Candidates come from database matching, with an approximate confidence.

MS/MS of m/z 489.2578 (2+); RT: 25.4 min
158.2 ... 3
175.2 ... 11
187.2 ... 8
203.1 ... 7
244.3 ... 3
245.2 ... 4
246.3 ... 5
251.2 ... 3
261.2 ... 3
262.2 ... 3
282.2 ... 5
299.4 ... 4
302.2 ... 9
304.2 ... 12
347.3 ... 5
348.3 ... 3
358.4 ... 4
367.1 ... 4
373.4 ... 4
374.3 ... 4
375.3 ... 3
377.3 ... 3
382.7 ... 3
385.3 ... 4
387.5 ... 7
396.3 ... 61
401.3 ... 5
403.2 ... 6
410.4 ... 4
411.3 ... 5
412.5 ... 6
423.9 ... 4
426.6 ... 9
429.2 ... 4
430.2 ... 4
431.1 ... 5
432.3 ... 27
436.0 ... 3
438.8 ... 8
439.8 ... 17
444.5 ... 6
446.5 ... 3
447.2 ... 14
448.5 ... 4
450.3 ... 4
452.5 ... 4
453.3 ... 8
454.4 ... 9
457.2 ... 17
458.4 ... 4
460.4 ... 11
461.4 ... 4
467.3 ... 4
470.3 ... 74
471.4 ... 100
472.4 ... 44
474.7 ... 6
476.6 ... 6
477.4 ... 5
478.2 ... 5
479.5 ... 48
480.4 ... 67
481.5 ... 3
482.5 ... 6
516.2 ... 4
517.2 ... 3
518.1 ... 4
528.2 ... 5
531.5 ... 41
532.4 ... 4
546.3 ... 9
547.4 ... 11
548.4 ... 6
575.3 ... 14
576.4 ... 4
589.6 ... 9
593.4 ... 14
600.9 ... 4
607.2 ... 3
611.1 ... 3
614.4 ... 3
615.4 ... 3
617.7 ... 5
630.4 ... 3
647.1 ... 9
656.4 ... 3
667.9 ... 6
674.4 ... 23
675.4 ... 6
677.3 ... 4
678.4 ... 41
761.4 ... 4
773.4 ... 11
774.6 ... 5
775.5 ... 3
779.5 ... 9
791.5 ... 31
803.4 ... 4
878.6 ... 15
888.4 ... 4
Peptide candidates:
1. VSLM[Oxidation]VQER [0.99]
Formula: C40H72N12O14S | Theoretical neutral mass: 976.5012 Da | Error: -0.1 ppm | Explained intensity: 39% | Cleavages seen: 7 of 7 | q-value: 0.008
Fragment annotation:
y1-NH3	158.2
y1	175.2
b2	187.2
b3-H2O	282.2
y2	304.2
y6 2+	396.3
y3	432.3
y7 2+	439.8
b4	447.2
prec-H2O 2+	480.4
y4	531.5
y4 isotope	532.4
b5	546.3
b6-H2O	656.4
b6	674.4
b6 isotope	675.4
y5	678.4
y6-H2O	773.4
y6-H2O isotope	774.6
y6	791.5
b7	803.4
y7	878.6

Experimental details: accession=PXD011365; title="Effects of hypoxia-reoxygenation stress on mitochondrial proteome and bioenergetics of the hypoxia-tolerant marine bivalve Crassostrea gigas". The sample originates from Magallana gigas. Sample details: material: gill mitochondria. The proteins had been digested by trypsin. The fragments were produced by CID. Low-resolution MS/MS; allow 0.5 m/z on fragment masses.